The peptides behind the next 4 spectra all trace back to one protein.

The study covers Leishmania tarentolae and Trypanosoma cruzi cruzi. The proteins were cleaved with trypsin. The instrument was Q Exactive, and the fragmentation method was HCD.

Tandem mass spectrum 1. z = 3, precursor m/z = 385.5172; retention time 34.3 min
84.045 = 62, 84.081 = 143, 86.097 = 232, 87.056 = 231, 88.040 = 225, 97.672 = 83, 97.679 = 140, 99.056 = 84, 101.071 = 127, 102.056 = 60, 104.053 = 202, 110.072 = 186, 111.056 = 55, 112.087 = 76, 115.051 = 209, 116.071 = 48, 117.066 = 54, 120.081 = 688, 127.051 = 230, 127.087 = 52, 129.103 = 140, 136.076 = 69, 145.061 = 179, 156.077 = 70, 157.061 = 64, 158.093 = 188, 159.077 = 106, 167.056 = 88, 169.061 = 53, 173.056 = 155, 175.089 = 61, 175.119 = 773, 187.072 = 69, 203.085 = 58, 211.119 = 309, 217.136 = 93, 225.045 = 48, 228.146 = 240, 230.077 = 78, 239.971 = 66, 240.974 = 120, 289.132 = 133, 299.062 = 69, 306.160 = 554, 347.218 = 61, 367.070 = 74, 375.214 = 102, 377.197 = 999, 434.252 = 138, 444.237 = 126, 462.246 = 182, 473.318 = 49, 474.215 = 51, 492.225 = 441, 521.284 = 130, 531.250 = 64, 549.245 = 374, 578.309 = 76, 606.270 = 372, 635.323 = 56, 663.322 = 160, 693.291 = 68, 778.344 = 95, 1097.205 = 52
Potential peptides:
#1 ARFSSGGDAMR, confident, 99%
Matched peaks:
internal GG-CO 87.056
immonium D 88.040
immonium M 104.053
immonium R-NH3 112.087
internal GG 115.051
internal SG-CO 117.066
immonium F 120.081
internal SG-H2O 127.051
internal SG 145.061
y1-NH3 158.093
internal DA-CO 159.077
internal GD 173.056
internal AM-CO 175.089
y1 175.119
internal DA 187.072
internal AM 203.085
b2-NH3 211.119
b2 228.146
internal GGD 230.077
y2-NH3 289.132
y2 306.160
a3 347.218
b3 375.214
y3 377.197
a4 434.252
b4-H2O 444.237
b4 462.246
y4-H2O 474.215
y4 492.225
y5 549.245
y6 606.270
a7 635.323
b7 663.322
b8 778.344

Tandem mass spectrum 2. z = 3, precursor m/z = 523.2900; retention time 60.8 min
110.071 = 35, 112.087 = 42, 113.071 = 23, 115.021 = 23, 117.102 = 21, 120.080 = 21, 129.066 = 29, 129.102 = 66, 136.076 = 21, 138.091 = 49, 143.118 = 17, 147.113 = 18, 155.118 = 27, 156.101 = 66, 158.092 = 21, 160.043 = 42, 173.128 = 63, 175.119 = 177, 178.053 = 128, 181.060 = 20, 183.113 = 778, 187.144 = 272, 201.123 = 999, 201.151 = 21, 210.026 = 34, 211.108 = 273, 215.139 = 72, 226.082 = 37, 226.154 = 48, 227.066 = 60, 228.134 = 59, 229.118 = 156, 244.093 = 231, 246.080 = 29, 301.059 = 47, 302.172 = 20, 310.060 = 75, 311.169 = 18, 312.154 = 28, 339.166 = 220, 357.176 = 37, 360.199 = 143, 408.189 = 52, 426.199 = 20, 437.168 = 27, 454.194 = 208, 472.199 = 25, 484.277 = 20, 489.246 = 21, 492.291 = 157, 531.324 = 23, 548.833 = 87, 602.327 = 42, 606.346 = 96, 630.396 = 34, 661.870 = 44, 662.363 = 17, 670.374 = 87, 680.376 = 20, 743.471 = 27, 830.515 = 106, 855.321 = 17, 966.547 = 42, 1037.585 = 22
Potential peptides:
#1 EVQDIPKRLEGQR, confident, 99%
Matched peaks:
immonium R-NH3 112.087
y1-NH3 158.092
y1 175.119
a2 201.123
b2-H2O 211.108
internal PK 226.154
internal VQ 228.134
b2 229.118
internal QD 244.093
b3-H2O 339.166
b3 357.176
y3 360.199
b4-H2O 454.194
b4 472.199
y4 489.246
y8 2+ 492.291
y9 2+ 548.833
y5 602.327
y10 2+ 606.346
y11-NH3 2+ 661.870
y11 2+ 670.374
b8 966.547

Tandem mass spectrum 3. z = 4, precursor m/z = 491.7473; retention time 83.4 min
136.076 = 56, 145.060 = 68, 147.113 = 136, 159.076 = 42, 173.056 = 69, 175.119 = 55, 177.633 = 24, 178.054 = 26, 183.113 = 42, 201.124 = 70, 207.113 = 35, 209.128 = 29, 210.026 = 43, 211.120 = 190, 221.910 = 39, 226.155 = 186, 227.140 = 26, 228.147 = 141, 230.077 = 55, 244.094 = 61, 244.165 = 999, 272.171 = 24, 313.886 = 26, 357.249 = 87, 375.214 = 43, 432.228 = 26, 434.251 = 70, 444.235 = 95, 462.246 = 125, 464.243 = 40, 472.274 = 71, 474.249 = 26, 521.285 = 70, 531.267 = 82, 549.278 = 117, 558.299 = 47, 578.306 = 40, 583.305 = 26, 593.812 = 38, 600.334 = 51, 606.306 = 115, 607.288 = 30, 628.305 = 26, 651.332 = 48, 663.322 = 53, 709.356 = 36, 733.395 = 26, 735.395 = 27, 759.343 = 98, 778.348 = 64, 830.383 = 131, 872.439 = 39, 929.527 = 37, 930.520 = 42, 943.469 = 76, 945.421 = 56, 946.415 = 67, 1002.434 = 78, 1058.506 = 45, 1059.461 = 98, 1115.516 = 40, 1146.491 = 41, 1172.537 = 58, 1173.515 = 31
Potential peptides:
#1 ARFSSGGDAMREVQDIPK, confident, 99%
Matched peaks:
internal SG 145.060
y1 147.113
internal GD 173.056
b2-NH3 211.120
y2-H2O 226.155
y2-NH3 227.140
b2 228.147
internal GGD 230.077
internal QD 244.094
y2 244.165
y3 357.249
b3 375.214
a4 434.251
b4-H2O 444.235
b4 462.246
y4 472.274
a5 521.285
b5-H2O 531.267
b5 549.278
y9 2+ 558.299
y5-NH3 583.305
y10 2+ 593.812
y5 600.334
y11 2+ 651.332
b7 663.322
b8 778.348

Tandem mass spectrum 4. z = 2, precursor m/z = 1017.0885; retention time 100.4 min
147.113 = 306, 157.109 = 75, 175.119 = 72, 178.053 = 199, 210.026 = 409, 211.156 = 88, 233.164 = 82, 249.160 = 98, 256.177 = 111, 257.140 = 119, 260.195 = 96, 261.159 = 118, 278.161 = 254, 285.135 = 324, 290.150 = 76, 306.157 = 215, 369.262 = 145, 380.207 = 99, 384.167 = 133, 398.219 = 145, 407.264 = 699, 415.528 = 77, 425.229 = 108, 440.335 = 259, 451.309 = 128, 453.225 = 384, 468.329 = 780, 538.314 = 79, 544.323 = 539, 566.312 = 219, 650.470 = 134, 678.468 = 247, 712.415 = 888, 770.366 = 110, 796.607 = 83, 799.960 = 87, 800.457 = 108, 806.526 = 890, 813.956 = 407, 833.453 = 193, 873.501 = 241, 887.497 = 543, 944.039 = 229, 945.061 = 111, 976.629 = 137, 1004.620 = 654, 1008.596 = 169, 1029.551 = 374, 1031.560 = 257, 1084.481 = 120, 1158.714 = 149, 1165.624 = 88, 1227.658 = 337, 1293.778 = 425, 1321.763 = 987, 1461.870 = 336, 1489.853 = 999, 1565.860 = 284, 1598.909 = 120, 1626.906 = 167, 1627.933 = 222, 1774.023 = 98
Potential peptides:
#1 RVIVPIQPTPGYPAHFIK, confident, 99%
Matched peaks:
y1 147.113
internal FI-CO 233.164
b2 256.177
internal HF-CO 257.140
y2 260.195
internal FI 261.159
internal HF 285.135
internal PAH 306.157
b3 369.262
internal HFI 398.219
y3 407.264
a4 440.335
b4-NH3 451.309
internal PAHF 453.225
b4 468.329
y4 544.323
internal PAHFI 566.312
a6 650.470
b6 678.468
y6 712.415
b7 806.526
b15 2+ 813.956
b16 2+ 887.497
b17 2+ 944.039
a9 976.629
b9 1004.620
y9 1029.551
b11 1158.714
y11 1227.658
b12 1321.763
b14 1489.853
y14 1565.860
a15 1598.909
b15 1626.906

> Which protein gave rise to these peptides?
Uncharacterized protein (LtaPh_0302100, A0A640K950, Leishmania tarentolae).

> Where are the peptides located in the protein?
RVIVPIQPTPGYPAHFIK (197-214), ARFSSGGDAMR (228-238), ARFSSGGDAMREVQDIPK (228-245), EVQDIPKRLEGQR (239-251).

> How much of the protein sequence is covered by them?
They cover 42 of 486 residues (9%).